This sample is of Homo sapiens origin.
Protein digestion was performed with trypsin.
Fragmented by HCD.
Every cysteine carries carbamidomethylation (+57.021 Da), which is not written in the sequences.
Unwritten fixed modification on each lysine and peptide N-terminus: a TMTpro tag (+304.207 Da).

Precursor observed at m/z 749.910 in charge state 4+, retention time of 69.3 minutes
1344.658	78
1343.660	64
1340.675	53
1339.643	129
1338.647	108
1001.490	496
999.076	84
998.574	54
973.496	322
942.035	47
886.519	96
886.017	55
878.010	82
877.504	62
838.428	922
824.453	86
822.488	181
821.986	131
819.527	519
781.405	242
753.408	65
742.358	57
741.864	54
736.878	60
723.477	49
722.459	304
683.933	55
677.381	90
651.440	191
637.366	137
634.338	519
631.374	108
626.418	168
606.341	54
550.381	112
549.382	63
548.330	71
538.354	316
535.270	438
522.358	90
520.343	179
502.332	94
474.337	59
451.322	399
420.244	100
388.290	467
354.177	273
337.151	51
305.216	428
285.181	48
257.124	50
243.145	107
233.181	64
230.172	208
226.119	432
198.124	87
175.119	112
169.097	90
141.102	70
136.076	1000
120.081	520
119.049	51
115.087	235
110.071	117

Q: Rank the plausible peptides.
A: DDVFGYPQQFEDKPALSK, very strong

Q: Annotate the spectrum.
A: 120.08 -> immonium F; 136.08 -> immonium Y; 141.10 -> PA-CO internal; 169.10 -> PA internal; 198.12 -> PQ-CO internal; 226.12 -> PQ internal; 257.12 -> QQ internal; 305.22 -> whole tag; 354.18 -> PQQ internal; 420.24 -> b1; 451.32 -> y1; 520.34 -> y2-H2O; 535.27 -> b2; 538.35 -> y2; 548.33 -> y9^3+; 606.34 -> a3; 626.42 -> y6^2+; 634.34 -> b3; 651.44 -> y3; 677.38 -> EDK internal; 683.93 -> y7^2+; 753.41 -> a4; 781.41 -> b4; 819.53 -> y5; 821.99 -> y9^2+; 822.49 -> y9^2+ M+1; 824.45 -> FEDK internal; 838.43 -> b5; 877.50 -> y10-NH3^2+; 878.01 -> y10-NH3^2+ M+1; 886.02 -> y10^2+; 886.52 -> y10^2+ M+1; 973.50 -> a6; 998.57 -> y12^2+; 999.08 -> y12^2+ M+1; 1001.49 -> b6

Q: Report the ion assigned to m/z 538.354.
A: Assignment for m/z 538.354: y2, i.e. the last 2 residues (SK), charge 1+.

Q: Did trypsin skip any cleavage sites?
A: No missed sites.

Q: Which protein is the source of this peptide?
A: Ubiquitin carboxyl-terminal hydrolase 9X (USP9X, Q93008), residues 1615 to 1632.

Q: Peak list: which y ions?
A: y1, y2, y3, y5, y6, y7, y9, y10 and y12.